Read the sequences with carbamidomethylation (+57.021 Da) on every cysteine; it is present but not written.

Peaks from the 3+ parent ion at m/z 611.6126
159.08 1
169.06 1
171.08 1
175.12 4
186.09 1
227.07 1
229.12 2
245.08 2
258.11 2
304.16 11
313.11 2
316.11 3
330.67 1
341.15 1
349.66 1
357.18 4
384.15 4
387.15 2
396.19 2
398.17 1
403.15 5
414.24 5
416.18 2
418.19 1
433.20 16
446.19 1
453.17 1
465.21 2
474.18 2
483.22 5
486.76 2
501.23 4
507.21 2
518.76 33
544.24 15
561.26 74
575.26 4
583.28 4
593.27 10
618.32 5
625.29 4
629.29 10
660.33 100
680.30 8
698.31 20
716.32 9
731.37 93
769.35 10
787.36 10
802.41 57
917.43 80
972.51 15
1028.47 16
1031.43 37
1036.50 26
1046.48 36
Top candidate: LDQGSGASAEDAAVQEER 99%
Modifications: none; Chemical formula: C72H117N23O33; Theoretical neutral mass: 1831.8184 Da; Precursor mass error: -1.3 ppm; Share of listed intensity explained: 82%; Taxon: Homo sapiens; Neutral mass: 1831.816 Da; Order not fixed by the main ion series: L1-D2, G4-S5, G6-A7
Peak identities:
- 159.08: internal AS
- 175.12: y1
- 186.09: internal QG
- 227.07: internal ED-H2O
- 229.12: b2
- 245.08: internal ED
- 258.11: internal QE
- 304.16: y2
- 316.11: internal AED
- 330.67: y5++
- 357.18: b3
- 387.15: internal QEE
- 396.19: b4-H2O
- 403.15: internal SAED
- 416.18: y3-NH3
- 433.20: y3
- 483.22: b5-H2O
- 501.23: b5
- 544.24: y4-NH3
- 561.26: y4
- 629.29: b7
- 660.33: y5
- 698.31: b8-H2O
- 716.32: b8
- 731.37: y6
- 769.35: b9-H2O
- 787.36: b9
- 802.41: y7
- 917.43: y8
- 1028.47: y9-H2O
- 1031.43: b11
- 1046.48: y9

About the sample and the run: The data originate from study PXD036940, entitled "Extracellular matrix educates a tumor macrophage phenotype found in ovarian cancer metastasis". Sampled organism(s): Homo sapiens. Experimental condition: clinical group: ovarian cancer metastasis; extract: ECM enrichment, urea solubilization, trypsin digest. Enzymatic digestion was performed using trypsin. Measurements were performed with Q Exactive as the instrument.